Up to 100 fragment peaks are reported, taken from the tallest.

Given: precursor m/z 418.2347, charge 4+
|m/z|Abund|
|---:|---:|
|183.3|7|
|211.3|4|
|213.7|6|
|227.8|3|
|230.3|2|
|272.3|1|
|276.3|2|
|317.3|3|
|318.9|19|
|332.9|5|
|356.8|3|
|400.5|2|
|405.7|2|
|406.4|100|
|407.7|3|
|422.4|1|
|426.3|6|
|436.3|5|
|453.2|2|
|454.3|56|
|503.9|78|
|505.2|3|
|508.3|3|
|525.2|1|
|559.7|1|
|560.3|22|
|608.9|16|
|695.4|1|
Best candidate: [TMT6plex]-SHPLYMGLNRPR
Certainty: confident
Molecular formula: C71[13C]4H121N22[15N]O18S | Precursor error: +0.7 ppm | Bonds covered: 6 of 11 | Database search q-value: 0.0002 | Taxon: Paratrimastix pyriformis | Order taken from the database: Y5-M6, L8-R12
Matched peaks:
m/z 356.8: y6(2+)
m/z 503.9: y8(2+)
m/z 560.3: y9(2+)
m/z 608.9: y10(2+)
m/z 406.4: y10(3+)
m/z 317.3: b1
m/z 454.3: b2
m/z 227.8: b2(2+)
m/z 332.9: b4(2+)
m/z 508.3: b7(2+)
m/z 436.3: b2-H2O
m/z 426.3: a2

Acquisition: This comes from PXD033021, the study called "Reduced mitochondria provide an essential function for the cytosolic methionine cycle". Biological source: Paratrimastix pyriformis. Proteins were cut into peptides with trypsin. The fragmentation method was CID, and the measurements were made on Orbitrap Fusion. Fragments were measured at unit resolution, so match them within 0.5 m/z.